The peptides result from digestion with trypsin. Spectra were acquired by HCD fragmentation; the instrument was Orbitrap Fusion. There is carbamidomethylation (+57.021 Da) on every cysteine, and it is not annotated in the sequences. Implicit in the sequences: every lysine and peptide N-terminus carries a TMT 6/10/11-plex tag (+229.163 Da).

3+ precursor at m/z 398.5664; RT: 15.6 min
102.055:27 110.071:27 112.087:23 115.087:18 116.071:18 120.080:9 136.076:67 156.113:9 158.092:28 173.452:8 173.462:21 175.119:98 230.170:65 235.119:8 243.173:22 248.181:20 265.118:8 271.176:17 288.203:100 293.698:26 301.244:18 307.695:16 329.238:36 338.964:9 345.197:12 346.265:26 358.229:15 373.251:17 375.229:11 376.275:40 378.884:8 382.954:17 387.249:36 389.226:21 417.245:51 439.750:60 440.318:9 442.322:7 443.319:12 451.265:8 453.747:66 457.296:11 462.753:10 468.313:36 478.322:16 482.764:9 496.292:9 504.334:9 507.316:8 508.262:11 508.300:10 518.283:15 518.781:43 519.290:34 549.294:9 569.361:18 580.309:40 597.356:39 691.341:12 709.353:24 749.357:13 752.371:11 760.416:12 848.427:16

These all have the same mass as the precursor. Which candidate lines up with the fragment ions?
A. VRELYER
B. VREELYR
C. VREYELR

It is C, VREYELR. Matches (b and y ions) = 6 for A, 7 for B and 10 for C.

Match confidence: near certain
Identified fragments: imm(E) = 102.06 | imm(R-NH3) = 112.09 | imm(Y) = 136.08 | y1-NH3 = 158.09 | y1 = 175.12 | whole tag = 230.17 | b2++ = 243.17 | y2-NH3 = 271.18 | y2 = 288.20 | a1 = 301.24 | b3++ = 307.70 | b1 = 329.24 | b4++ = 389.23 | y3 = 417.25 | b5++ = 453.75 | b2-NH3 = 468.31 | y4 = 580.31 | b3-NH3 = 597.36 | y5-H2O = 691.34 | y5 = 709.35 | b4-NH3 = 760.42 | y6-NH3 = 848.43